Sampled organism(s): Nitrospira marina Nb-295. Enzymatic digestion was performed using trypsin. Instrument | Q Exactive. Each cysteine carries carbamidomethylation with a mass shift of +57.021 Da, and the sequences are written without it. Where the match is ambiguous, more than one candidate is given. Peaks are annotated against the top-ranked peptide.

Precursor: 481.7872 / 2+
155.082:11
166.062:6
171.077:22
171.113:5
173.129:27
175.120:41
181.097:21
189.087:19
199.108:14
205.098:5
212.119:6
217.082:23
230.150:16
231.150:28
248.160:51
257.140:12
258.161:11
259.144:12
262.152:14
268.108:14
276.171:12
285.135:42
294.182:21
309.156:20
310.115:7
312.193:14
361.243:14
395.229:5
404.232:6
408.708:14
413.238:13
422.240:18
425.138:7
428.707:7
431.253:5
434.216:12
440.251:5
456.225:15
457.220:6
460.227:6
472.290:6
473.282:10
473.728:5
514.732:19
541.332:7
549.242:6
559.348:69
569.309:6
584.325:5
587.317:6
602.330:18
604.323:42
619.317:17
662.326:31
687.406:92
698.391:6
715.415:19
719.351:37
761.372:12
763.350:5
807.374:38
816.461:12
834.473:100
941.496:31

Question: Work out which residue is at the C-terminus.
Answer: That is lysine (K).

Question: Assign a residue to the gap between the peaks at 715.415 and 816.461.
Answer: The spacing comes out at 101.046. That corresponds to threonine (T), residue mass 101.048.

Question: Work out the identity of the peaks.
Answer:
y2	248.160
y3	361.243
y5	559.348
y7	687.406
y8	834.473
b2	276.171
b4	404.232
b6	602.330
b7	715.415
b8	816.461
y2-H2O	230.150
y5-H2O	541.332
b2-H2O	258.161
b2-NH3	259.144
b6-H2O	584.325
b7-NH3	698.391
int(PTI-H2O)	294.182
int(PTI)	312.193
int(PTIT)	413.238

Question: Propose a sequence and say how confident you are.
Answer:
#1 KFGAPTITK (high)